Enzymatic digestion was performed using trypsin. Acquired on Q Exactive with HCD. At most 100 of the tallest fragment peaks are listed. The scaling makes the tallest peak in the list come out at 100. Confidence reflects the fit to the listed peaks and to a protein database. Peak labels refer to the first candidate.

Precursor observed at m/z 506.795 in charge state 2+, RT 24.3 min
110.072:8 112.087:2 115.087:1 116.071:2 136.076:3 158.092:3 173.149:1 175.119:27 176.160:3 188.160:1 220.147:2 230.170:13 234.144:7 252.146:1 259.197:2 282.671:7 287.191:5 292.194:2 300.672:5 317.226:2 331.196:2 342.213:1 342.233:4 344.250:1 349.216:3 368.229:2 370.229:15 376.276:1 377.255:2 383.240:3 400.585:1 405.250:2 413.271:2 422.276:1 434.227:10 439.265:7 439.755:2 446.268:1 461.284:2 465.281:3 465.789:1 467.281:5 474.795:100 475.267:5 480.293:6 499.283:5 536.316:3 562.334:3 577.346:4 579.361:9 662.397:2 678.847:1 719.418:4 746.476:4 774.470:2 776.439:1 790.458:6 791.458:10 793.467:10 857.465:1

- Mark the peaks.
  112.087 → Imm-R-NH3
158.092 → y1-NH3
175.119 → y1
230.170 → whole tag
259.197 → a1
287.191 → b1
368.229 → y3-NH3
370.229 → b2-CH4SO
434.227 → b2
465.281 → y4-NH3
467.281 → b3-CH4SO
474.795 → parent-CH4SO^2
562.334 → y5-NH3
579.361 → y5
662.397 → y6-CH4SO
774.470 → b6-CH4SO

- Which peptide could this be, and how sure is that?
  (tmt)-GM(ox)PPPLR
Estimated probability: 90%

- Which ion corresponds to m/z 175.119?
  Ion y1 is the peak at m/z 175.119: the last residue (R), charge 1+.

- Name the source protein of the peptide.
  EWS RNA-binding protein 1 (Ewsr1, A0A140UHY3), residues 471 to 477.

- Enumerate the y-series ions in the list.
  y1 and y5.

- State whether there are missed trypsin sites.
  There are none.